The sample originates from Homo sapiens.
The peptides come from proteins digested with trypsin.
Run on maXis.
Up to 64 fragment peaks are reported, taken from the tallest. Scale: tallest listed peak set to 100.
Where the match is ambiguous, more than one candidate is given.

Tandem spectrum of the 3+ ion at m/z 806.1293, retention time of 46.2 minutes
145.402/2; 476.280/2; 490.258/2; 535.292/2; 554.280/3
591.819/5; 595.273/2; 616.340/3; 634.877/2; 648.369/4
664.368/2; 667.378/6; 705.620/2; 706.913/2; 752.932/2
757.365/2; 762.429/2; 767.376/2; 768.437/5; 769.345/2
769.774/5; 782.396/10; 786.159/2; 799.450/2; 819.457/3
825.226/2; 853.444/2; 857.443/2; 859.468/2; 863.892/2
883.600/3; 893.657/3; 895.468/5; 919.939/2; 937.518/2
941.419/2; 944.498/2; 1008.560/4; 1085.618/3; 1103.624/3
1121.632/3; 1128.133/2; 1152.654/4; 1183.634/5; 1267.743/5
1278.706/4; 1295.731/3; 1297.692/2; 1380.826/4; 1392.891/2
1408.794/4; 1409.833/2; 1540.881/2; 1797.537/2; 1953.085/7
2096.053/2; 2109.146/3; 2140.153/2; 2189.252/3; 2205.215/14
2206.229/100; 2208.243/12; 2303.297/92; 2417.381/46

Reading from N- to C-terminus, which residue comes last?
Arginine, i.e. R.

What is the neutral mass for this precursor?
From (m/z − 1.00728) × 3 we get 2415.366 Da.

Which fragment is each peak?
y4 = 554.280, y6 +DL = 782.396, y7 +L = 895.468, y8 +L = 1008.560, y9 +L = 1121.632, y16 = 1953.085, y18 +GV = 2109.146, y19 +P = 2206.229, y19 2+ = 1103.624, y20 +P = 2303.297, b11 2+ = 591.819, b12 +L = 1295.731, b12 2+ = 648.369, b13 +L = 1408.794, b12-NH3 = 1278.706, b14-NH3 2+ = 752.932, a12 = 1267.743, a13 = 1380.826, internal PGVFSK = 616.340

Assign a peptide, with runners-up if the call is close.
IPPGVFSKLENLLLLDLQHNR
Certainty: high, 99%
Also possible: -

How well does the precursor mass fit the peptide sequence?
Expected m/z 806.1285; deviation +0.9 ppm.

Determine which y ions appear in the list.
y4, y6, y7, y8, y9, y16, y18, y19 and y20.

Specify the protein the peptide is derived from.
Prolargin (PRELP, P51888), residues 186 to 206.

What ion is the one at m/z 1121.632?
The peak at m/z 1121.632 is assigned to y9, which represents the last 9 residues (LLLDLQHNR), charge 1+.